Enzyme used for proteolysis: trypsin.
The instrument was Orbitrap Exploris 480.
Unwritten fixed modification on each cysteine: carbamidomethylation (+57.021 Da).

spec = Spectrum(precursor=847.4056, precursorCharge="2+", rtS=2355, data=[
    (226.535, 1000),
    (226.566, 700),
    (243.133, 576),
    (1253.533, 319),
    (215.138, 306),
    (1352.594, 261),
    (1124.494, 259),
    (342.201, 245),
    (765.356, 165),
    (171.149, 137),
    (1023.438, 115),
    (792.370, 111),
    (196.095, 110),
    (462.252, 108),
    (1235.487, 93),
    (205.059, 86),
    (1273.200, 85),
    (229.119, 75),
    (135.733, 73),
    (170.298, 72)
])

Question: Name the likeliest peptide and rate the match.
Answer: ELVVETEESSESVEK [99%]

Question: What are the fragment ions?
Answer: [(243.133, "b_2"), (1253.533, "y_11"), (215.138, "a_2"), (1352.594, "y_12"), (1124.494, "y_10"), (342.201, "b_3"), (765.356, "y_7"), (1023.438, "y_9"), (462.252, "y_4"), (229.119, "int(VE)")]

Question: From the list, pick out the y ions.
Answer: y4, y7, y9, y10, y11 and y12.